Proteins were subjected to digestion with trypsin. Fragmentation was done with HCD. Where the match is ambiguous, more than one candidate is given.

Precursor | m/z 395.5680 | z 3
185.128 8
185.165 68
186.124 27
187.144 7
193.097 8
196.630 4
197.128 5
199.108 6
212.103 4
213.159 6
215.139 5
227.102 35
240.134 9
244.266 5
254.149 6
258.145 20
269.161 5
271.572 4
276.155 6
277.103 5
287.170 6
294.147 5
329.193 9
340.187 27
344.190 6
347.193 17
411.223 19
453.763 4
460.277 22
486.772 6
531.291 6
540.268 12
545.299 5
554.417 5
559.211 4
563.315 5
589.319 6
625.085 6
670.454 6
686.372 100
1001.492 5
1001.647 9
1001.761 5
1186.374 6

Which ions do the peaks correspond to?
{"276.155": "y2", "347.193": "y3", "460.277": "y4", "589.319": "y5", "686.372": "y6", "486.772": "y9++", "213.159": "b2", "258.145": "y2-H2O", "185.165": "a2", "185.128": "internal LA", "186.124": "internal GK", "187.144": "internal IT-CO", "197.128": "internal IT-H2O", "199.108": "internal PE-CO", "215.139": "internal IT", "227.102": "internal PE", "269.161": "internal TGK-H2O", "287.170": "internal TGK", "340.187": "internal PEL", "411.223": "internal PELA", "540.268": "internal PELAE"}

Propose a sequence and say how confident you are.
VITGKPELAEK
P(correct): 99%

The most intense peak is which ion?
The ion y6 accounts for m/z 686.372: the last 6 residues (PELAEK), charge 1+.